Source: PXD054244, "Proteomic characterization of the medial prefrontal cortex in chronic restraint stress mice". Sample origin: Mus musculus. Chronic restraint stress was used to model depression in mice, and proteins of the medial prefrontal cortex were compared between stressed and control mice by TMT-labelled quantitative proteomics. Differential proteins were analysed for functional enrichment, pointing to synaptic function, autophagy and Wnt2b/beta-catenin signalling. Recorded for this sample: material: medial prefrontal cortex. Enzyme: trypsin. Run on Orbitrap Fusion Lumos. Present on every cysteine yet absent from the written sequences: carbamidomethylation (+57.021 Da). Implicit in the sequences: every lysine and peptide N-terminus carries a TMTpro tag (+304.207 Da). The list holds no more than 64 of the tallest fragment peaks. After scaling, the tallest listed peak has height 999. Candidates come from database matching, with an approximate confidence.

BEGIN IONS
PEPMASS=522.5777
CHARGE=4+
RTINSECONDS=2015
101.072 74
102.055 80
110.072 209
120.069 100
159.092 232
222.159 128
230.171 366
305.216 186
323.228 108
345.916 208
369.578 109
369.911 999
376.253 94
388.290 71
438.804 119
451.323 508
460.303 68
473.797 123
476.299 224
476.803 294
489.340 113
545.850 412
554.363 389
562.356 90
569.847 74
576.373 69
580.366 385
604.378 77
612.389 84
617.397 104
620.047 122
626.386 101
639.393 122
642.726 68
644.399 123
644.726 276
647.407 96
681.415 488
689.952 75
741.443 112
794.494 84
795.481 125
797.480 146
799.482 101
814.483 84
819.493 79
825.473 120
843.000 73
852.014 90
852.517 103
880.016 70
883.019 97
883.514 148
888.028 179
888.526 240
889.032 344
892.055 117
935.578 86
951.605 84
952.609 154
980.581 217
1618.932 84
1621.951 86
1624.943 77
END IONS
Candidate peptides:
1) RKVDWLTEK [high, 99%]
Formula: C77[13C]21H162N18[15N]6O24; Precursor error: +4.6 ppm; Explained intensity: 40%; Cleavages seen: 5 of 8; Measured neutral mass: 2086.282 Da; Order not shown by the fragments: R1-D4
Fragment assignments: 369.911: b4+++, 451.323: y1+, 681.415: y3+, 545.850: b4-NH3++, 554.363: b4++, 580.366: y2+, 159.092: imm(W), 980.581: y5+, 305.216: cleaved tag, 438.804: b2-NH3++, 647.407: b5++, 562.356: y2-H2O+, 794.494: y4+, 102.055: imm(E)